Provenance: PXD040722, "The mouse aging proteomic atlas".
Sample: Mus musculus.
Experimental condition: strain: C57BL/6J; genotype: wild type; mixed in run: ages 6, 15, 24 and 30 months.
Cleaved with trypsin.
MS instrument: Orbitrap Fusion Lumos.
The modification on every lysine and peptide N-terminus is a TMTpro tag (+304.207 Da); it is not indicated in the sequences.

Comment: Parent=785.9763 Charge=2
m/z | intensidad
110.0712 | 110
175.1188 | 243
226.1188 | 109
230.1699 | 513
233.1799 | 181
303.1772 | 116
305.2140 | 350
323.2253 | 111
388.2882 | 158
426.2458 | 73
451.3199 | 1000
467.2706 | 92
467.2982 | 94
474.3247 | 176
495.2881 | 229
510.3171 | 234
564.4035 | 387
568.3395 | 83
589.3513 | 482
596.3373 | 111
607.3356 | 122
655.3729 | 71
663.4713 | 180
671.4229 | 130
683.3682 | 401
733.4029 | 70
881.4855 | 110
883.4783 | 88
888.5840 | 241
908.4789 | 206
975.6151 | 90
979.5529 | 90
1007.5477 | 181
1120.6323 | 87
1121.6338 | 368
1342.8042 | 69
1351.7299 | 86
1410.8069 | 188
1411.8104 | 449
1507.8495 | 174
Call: W[+3.9949]TSPQVIK (90%)
Mods: oxidation to kynurenine on W1
Molecular formula: C60[13C]14H121N13[15N]4O19
Monoisotopic mass: 1569.9376 Da
Error: +0.3 ppm
Matched intensity: 47%
Backbone bonds with an ion: 6 of 7
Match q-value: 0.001
Order taken from the database: P4-Q5
Explained peaks:
mz,ion
451.3199,y1
564.4035,y2
663.4713,y3
888.5840,y5
975.6151,y6
495.2881,b1
596.3373,b2
683.3682,b3
908.4789,b5
1007.5477,b6
1120.6323,b7
467.2982,a1
568.3395,a2
655.3729,a3
979.5529,a6
226.1188,internal PQ
305.2140,cleaved tag